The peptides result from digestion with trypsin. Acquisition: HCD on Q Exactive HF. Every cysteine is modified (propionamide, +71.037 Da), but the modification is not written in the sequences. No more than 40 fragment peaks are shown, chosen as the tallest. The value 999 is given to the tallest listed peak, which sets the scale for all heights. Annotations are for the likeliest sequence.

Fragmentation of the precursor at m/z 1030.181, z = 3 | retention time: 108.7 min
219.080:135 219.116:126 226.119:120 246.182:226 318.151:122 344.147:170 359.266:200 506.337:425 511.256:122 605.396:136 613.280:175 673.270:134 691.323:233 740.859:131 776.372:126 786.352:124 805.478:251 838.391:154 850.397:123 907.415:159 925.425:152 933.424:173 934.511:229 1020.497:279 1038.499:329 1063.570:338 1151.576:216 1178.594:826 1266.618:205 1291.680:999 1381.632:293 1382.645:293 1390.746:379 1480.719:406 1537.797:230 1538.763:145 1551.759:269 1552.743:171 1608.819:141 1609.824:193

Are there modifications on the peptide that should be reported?
Yep: oxidation on M16.

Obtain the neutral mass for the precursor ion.
First m/z − 1.00728, then × 3: 3087.521 Da.

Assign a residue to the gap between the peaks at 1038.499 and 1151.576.
The observed gap, 113.077, agrees with the residue mass of leucine or isoleucine (L/I), 113.084.

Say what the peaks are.
246.182 y2 +VK
359.266 y3 +I
506.337 y4 +F
605.396 y5 +V
805.478 y7 +AE
934.511 y8 +E
1063.570 y9 +E
1178.594 y10 +D
1291.680 y11 +L
1390.746 y12 +V
1537.797 y13 +M(+15.99)
1608.819 y14 +A
613.280 b6
838.391 b8 +PQ
925.425 b9 +S
1038.499 b10 +I
1151.576 b11 +L
1266.618 b12 +D
1381.632 b13 +D
691.323 b13++
1480.719 b14 +V
740.859 b14++
1551.759 b15 +A
776.372 b15++
907.415 b9-H2O
1020.497 b10-H2O
219.080 int AM(+15.99)
226.119 int PQ
318.151 int VAM(+15.99)
344.147 int LDD
1382.645 b13 iso1
1609.824 y14 iso1

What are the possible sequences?
VMAHSSPQSILDDVAM(+15.99)VLDEEAEVFIVK [99%]

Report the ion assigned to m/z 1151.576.
That's b11 at m/z 1151.576, in other words the first 11 residues (VMAHSSPQSIL), charge 1+.

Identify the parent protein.
RNA-binding protein 25 (RBM25, P49756), residues 798 to 825.

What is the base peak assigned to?
The annotation at m/z 1291.680 is y11, which stands for the last 11 residues (LDEEAEVFIVK), charge 1+.